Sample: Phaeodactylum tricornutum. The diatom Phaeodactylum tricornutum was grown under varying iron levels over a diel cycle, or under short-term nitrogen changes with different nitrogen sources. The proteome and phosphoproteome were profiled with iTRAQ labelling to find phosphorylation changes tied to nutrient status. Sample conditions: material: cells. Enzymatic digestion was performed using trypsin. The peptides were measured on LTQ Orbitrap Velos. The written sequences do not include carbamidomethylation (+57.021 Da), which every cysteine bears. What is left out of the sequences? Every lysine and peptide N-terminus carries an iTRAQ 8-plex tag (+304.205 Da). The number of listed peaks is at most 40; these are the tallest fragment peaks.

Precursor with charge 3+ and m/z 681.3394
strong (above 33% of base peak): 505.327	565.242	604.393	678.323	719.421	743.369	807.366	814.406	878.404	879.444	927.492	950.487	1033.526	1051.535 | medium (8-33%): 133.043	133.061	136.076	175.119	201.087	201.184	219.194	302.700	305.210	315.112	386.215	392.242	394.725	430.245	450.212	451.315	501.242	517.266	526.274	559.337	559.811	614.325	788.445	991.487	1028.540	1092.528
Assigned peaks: immonium C(cam) (133.043) | y1 (175.119) | internal-AE (201.087) | cleaved tag (305.210) | y3-CH4SO (386.215) | b1 (392.242) | y3 (450.212) | y4-CH4SO (501.242) | b2 (505.327) | y4 (565.242) | b3 (604.393) | y5-CH4SO (614.325) | y5 (678.323) | b4 (719.421) | y6-CH4SO (743.369) | y6 (807.366) | y7-CH4SO (814.406) | y7 (878.404) | b5 (879.444) | y8-CH4SO (927.492) | b6 (950.487) | y8 (991.487) | y9-CH4SO (1028.540) | b7-H2O (1033.526) | b7 (1051.535) | y9 (1092.528)
Call: SIVDCATLAELDM[Oxidation]QR 99%
Modifications: oxidation on M13
Chemical formula: C77[13C]7H144N23[15N]O30S2
Calculated monoisotopic mass: 2041.0127 Da
Precursor error: -8.0 ppm
Intensity explained: 79%
Cleavages seen: 13 of 14
Protein match: 6-phosphogluconate dehydrogenase NADP-binding domain-containing protein (PTTT1_LOCUS2294, A0A8J9X0U6)
Position in protein: 100-114
Organism: Phaeodactylum tricornutum
Precursor neutral mass: 2040.996 Da
Order not shown by the fragments: M13-Q14